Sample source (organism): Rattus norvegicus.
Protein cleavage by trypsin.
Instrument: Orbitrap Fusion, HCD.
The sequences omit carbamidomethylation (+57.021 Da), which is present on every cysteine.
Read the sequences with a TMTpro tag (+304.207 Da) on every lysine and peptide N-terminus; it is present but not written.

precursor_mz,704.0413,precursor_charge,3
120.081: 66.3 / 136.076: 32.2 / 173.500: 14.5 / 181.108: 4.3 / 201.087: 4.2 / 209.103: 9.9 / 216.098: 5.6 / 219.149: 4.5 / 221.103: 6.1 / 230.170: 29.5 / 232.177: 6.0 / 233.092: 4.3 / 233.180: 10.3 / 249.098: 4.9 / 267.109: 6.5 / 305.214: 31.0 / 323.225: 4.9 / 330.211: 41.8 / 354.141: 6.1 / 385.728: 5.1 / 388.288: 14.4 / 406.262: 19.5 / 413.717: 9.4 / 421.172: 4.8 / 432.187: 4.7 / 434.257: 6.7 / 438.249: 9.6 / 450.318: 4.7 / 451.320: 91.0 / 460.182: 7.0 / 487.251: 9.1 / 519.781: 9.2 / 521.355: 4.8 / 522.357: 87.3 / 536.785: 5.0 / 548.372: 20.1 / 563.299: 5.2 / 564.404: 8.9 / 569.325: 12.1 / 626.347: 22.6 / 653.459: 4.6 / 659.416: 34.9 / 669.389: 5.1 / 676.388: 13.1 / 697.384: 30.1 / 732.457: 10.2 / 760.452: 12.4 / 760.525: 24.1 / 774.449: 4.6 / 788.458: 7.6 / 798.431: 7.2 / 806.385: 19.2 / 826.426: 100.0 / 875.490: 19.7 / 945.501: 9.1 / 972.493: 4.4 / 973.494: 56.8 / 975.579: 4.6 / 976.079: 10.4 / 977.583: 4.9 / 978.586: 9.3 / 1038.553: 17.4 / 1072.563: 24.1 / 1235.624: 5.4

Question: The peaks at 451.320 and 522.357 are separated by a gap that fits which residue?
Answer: The match is alanine (A): gap 71.037, residue mass 71.037.

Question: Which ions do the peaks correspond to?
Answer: 451.320 is y1, 522.357 is y2, 659.416 is y3, 330.211 is y3 2+, 788.458 is y4, 875.490 is y5, 438.249 is y5 2+, 1038.553 is y6, 519.781 is y6 2+, 406.262 is b1, 569.325 is b2, 626.347 is b3, 697.384 is b4, 826.426 is b5, 973.494 is b6, 1072.563 is b7, 1235.624 is b8, 385.728 is y4-H2O 2+, 669.389 is a4, 798.431 is a5, 945.501 is a6, 181.108 is int HA-CO, 201.087 is int AE, 209.103 is int HA, 249.098 is int EH-H2O, 267.109 is int EH, 354.141 is int SEH, 421.172 is int YGAE, 120.081 is imm(F), 136.076 is imm(Y), 305.214 is whole tag

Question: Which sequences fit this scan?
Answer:
  TYGAEFVYSEHAK - 99%